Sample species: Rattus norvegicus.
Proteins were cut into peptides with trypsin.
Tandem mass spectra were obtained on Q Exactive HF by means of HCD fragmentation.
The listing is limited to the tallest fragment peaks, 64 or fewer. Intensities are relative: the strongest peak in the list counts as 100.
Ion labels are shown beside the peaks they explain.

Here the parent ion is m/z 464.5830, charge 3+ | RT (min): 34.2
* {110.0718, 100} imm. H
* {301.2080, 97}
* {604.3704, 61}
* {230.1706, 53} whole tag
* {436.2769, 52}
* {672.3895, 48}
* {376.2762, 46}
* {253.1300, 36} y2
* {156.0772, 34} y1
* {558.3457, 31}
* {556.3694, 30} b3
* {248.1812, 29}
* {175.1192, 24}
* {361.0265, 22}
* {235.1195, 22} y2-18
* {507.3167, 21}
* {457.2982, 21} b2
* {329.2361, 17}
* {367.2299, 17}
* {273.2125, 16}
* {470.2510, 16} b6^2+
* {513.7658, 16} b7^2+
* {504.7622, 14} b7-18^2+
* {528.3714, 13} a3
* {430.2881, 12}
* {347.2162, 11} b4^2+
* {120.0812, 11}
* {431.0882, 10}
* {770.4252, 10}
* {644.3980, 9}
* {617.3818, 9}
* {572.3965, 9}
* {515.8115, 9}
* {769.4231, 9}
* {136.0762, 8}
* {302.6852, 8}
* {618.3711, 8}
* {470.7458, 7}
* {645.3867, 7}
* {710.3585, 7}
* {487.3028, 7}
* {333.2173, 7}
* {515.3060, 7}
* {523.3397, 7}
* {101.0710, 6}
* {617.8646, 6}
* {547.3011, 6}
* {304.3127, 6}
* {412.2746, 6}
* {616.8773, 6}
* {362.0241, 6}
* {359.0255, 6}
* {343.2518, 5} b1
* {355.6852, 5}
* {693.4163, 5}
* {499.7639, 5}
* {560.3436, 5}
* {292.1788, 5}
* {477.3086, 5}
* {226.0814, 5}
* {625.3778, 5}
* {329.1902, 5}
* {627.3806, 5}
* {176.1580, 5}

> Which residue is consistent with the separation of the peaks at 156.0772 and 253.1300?
The gap comes to 97.0528. The residue that fits is proline (P), residue mass 97.0528.

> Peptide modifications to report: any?
Yes; a TMT 6/10/11-plex tag on the N-terminus.

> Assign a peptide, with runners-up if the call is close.
[+229.1629]-LNVHMDSIPH (almost certain, 99%)

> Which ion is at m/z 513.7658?
Assignment for m/z 513.7658: b7^2+, i.e. the first 7 residues (LNVHMDS), charge 2+.

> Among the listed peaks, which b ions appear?
b1, b2, b3, b4, b6 and b7.

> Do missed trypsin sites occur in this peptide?
Zero missed sites.

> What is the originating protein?
Thioredoxin reductase-like selenoprotein T (Selenot, Q1H5H1), residues 183 to 192; number of other genes with the same peptide: 1.